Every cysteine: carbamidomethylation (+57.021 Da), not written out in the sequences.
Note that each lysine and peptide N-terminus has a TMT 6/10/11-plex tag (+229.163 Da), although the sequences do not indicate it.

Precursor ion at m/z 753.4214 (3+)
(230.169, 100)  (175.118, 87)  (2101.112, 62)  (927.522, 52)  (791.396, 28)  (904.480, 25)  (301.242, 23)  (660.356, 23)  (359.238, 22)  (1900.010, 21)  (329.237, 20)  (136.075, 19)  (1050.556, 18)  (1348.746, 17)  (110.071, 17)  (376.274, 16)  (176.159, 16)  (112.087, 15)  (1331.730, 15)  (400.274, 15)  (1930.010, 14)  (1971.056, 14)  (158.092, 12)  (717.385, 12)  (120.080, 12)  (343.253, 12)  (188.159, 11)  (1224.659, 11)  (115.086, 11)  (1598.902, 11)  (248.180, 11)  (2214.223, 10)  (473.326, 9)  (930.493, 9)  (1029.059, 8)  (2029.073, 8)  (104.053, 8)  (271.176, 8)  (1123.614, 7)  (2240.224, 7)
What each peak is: y1 +R = 175.118; y3 +AL = 359.238; y7 = 717.385; y9 +PI = 927.522; y15 = 1598.902; y18 +AME = 1930.010; b1 +V = 329.237; b2 +A = 400.274; b4 +ME = 660.356; b5 +M = 791.396; b6 +L = 904.480; b10 = 1331.730; b16 = 1900.010; b17 +A = 1971.056; y1-NH3 = 158.092; y2-NH3 = 271.176; y11-NH3 = 1123.614; y12-NH3 = 1224.659; a1 = 301.242; immonium M = 104.053; immonium R-NH3 = 112.087; cleaved tag = 230.169
Top candidate: VAMEMLLTGRPITAGEALR
Probability: 99%
Mods: only the fixed ones
Molecular formula: C95[13C]4H173N26[15N]O28S2
Monoisotopic mass: 2257.2489 Da
Precursor mass error: -2.9 ppm
Share of listed intensity explained: 67%
Backbone bonds with an ion: 10 of 18
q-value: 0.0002
Source protein: Enoyl-CoA hydratase domain-containing protein 3, mitochondrial (NEMVEDRAFT_v1g174800, A7SVJ4)
Organism: Nematostella vectensis
Order not shown by the fragments: M3-E4, L7-R10, P11-I12, T13-E16

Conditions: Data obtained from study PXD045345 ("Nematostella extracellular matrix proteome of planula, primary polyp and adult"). The biological source of the sample is Nematostella vectensis. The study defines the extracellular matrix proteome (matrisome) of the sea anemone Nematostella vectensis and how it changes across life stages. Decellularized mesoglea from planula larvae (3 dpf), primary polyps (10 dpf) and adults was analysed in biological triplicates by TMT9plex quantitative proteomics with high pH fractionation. Proteins were subjected to digestion with trypsin. Acquisition was done on Q Exactive.